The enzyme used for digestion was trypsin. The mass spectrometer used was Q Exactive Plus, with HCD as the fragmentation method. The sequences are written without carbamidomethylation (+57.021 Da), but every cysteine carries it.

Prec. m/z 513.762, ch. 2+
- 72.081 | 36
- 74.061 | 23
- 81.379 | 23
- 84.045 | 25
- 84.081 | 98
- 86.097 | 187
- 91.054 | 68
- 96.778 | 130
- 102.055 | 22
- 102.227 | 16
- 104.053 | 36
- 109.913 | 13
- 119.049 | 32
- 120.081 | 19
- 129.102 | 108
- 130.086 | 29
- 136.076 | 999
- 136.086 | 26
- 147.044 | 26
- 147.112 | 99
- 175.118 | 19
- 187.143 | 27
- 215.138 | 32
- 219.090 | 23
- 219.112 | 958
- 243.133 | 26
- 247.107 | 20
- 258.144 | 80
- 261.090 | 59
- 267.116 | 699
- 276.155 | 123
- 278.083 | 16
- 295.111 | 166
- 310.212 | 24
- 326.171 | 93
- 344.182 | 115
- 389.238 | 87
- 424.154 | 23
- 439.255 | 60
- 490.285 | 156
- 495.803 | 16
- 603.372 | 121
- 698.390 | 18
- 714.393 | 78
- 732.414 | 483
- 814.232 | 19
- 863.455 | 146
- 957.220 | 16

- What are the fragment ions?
  147.112 → y1+ +K
276.155 → y2+ +E
389.238 → y3+ +I
490.285 → y4+ +T
603.372 → y5+ +L
732.414 → y6+ +E
863.455 → y7+ +M
295.111 → b2+ +YM
424.154 → b3+ +E
129.102 → y1-H2O+
130.086 → y1-NH3+
258.144 → y2-H2O+
267.116 → a2+
187.143 → int(LT-CO)
215.138 → int(LT)
243.133 → int(EL)
261.090 → int(ME)
326.171 → int(ELT-H2O)
344.182 → int(ELT)
74.061 → immonium T
84.045 → immonium E-H2O
84.081 → immonium K-NH3
86.097 → immonium L/I
102.055 → immonium E
104.053 → immonium M
136.076 → immonium Y

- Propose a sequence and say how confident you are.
  YMELTIEK
Chance of being right: 0.99

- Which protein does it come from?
  Phosphoribosylformylglycinamidine synthase subunit PurS (purS, P12049, Bacillus subtilis), residues 42 to 49.

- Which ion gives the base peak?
  m/z 136.076 is due to immonium Y, that is, the immonium ion of tyrosine.

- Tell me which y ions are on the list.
  y1, y2, y3, y4, y5, y6 and y7.